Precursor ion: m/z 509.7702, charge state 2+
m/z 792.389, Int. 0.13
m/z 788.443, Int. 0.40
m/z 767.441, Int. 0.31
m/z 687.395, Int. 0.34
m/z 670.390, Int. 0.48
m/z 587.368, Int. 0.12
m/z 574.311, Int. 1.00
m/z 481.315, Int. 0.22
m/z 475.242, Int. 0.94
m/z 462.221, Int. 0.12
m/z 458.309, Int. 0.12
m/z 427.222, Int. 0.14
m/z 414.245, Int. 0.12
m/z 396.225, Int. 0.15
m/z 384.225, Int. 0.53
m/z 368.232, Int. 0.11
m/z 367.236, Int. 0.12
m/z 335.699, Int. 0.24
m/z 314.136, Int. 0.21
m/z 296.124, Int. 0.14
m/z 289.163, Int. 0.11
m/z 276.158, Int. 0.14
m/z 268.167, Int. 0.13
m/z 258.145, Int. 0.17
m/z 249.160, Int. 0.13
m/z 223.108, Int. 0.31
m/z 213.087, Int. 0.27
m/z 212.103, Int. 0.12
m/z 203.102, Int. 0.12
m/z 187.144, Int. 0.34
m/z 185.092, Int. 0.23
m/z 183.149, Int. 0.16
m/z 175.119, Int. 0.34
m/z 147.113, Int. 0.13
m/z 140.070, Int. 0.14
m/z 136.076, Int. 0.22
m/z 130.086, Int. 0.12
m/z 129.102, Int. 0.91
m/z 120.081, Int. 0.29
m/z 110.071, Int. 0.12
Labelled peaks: 175.119 (y1), 289.163 (y2), 475.242 (y3), 574.311 (y4), 687.395 (y5), 788.443 (y6), 213.087 (b2-H2O), 314.136 (b3-H2O), 427.222 (b4-H2O), 203.102 (a2)
Best candidate: ETTLVWNR
Confidence: 99%
Other contenders: n/a
Mods: none
Elemental formula: C45H71N13O14
Calculated monoisotopic mass: 1017.5243 Da
Matched intensity: 37%
Backbone bonds with an ion: 6 of 7
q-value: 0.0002
Taxon: Mycobacterium tuberculosis
Observed mass: 1017.526 Da

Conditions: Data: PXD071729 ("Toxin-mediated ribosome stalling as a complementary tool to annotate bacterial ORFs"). Source species: Mycobacterium tuberculosis H37Rv. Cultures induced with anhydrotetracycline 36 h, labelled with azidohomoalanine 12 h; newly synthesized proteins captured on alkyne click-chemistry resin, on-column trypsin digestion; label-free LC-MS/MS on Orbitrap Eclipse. Digestion enzyme: trypsin. Source instrument: Orbitrap Eclipse.